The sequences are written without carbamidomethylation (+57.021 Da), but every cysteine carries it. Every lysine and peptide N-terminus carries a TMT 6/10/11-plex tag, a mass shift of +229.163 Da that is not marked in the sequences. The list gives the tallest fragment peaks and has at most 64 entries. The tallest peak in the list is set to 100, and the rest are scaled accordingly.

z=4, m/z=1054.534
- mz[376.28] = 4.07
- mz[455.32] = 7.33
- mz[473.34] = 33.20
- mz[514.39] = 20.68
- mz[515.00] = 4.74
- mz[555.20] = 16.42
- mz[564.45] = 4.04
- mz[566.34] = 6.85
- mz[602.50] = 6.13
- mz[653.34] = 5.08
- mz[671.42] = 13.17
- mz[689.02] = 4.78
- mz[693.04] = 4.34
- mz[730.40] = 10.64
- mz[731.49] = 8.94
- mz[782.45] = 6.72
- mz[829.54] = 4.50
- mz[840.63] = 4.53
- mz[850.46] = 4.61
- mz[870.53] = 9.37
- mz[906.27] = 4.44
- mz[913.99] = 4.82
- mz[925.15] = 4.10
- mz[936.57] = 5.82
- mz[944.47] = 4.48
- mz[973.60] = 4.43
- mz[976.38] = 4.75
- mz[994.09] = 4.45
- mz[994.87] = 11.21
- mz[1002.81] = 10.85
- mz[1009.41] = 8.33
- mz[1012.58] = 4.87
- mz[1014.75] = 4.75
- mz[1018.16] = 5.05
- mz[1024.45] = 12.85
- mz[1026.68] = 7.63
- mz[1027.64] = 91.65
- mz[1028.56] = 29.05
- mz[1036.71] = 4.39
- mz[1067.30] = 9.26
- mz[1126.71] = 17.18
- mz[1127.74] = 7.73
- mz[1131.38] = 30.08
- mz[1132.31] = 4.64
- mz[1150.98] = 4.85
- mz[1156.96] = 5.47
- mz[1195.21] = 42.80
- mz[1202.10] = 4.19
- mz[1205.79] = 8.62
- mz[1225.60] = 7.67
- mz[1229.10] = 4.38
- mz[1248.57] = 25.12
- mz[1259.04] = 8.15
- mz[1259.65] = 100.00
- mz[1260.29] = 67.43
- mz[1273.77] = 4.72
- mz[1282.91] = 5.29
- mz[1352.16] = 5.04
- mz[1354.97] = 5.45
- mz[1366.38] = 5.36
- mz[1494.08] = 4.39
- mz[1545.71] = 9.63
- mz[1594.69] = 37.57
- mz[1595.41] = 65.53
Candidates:
#1 SENENQEQIEESKEQQEPSSGGSVVPTVQEPK - 90%
PTMs: only the fixed ones | Theoretical neutral mass: 4214.1071 Da | Matched intensity: 55% | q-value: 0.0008 | Source protein: Protein disulfide-isomerase TMX3 (TMX3, Q96JJ7) | Protein's organism: Homo sapiens | Measured neutral mass: 4214.107 Da | Stretches of unproven order: S1-K13, P18-S23, P26-T27
Fragment assignments: y(1) 376.28; y(2)-18 455.32; y(2) 473.34; y(7)^2 514.39; y(3) 602.50; b(4)-18 671.42; y(4) 730.40; y(5) 829.54; y(16)^2 913.99; b(13)^2 1002.81; y(7) 1027.64; y(7)+i 1028.56; b(14)^2 1067.30; y(8) 1126.71; y(8)+i 1127.74; b(15)^2 1131.38; b(16)^2 1195.21; y(9) 1225.60; b(17)^2 1259.65; b(24)^2 1545.71; b(25)^2 1594.69

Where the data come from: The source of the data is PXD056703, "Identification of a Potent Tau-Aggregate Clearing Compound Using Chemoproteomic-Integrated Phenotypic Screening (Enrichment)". The material is from Homo sapiens. Sample details: strain: SH-SY5Y; material: cell lysate; extract: streptavidin enrichment of probe-labelled proteins. Enzymatic digestion was performed using trypsin. Measured on Orbitrap Fusion Lumos (CID). The fragment scans are low resolution (about ±0.5 m/z).